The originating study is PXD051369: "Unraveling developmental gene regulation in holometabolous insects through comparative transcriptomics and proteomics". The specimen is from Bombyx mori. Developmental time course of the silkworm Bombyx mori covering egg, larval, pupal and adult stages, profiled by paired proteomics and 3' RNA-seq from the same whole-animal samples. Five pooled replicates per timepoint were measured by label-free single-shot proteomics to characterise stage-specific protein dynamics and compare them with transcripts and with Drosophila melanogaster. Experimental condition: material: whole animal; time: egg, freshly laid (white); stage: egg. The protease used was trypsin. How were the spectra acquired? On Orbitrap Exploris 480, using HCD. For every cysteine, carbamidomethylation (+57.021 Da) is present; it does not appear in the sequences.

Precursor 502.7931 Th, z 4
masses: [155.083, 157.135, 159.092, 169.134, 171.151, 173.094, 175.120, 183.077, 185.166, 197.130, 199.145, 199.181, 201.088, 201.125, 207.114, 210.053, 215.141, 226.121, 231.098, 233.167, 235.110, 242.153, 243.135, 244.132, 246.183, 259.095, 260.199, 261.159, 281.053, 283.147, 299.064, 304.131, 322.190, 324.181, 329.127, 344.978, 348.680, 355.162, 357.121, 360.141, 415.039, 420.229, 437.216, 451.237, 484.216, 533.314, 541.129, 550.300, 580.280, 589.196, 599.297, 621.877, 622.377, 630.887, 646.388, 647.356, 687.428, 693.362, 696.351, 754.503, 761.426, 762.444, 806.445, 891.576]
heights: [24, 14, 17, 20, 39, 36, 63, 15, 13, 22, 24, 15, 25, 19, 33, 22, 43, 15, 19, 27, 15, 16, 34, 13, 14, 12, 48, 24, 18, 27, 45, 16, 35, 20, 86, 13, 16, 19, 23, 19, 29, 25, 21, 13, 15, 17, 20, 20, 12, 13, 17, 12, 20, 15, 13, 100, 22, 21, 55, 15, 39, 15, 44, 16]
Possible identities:
1. EALSSFIQQIHGRPVVVK [strong]
Modifications: none | Molecular formula: C91H150N26O25 | Theoretical neutral mass: 2007.1265 Da | Mass error: +8.3 ppm | Cleavages seen: 6 of 17 | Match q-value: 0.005 | Taxon: Bombyx mori | Precursor neutral mass: 2007.143 Da
Peak assignments:
ion	m/z
y(2)	246.18
y(6)^3	233.17
y(7)	754.50
y(11)^2	630.89
y(12)^2	687.43
b(2)	201.09
y(11)-17^2	622.38
b(2)-18	183.08
a(2)	173.09